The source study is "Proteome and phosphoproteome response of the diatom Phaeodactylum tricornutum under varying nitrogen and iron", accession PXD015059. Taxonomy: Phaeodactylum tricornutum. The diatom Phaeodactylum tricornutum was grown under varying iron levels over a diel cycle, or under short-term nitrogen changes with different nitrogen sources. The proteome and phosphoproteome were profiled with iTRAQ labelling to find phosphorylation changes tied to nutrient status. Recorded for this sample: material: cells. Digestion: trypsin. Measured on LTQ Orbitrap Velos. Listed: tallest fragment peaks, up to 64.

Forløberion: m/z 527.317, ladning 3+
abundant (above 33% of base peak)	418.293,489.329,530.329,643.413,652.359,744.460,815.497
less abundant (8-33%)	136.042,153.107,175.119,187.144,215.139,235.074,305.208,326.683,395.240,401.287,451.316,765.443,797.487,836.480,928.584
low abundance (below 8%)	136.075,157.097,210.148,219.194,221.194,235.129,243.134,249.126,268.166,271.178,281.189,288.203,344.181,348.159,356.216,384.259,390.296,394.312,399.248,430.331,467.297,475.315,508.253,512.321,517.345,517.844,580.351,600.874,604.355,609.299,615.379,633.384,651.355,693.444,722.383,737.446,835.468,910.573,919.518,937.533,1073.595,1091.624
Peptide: (itraq8)-LAM(diox)LATLELLR
Assignment confidence: highly likely
Chemical formula: C63[13C]7H126N17[15N]O20S
Theoretical neutral mass: 1578.9322 Da
Ions assigned: 175.119 y1; 288.203 y2; 401.287 y3; 530.329 y4; 643.413 y5; 744.460 y6; 815.497 y7; 928.584 y8; 418.293 b1; 489.329 b2; 652.359 b3; 765.443 b4; 836.480 b5; 937.533 b6; 271.178 y2-17; 384.259 y3-17; 512.321 y4-18; 797.487 y7-18; 399.248 y7-18^2+; 910.573 y8-18; 1073.595 y9-18; 919.518 b6-18; 187.144 int TL-28; 215.139 int TL; 235.074 int AM(diox); 243.134 int LE; 344.181 int TLE; 348.159 int AM(diox)L; 356.216 int LEL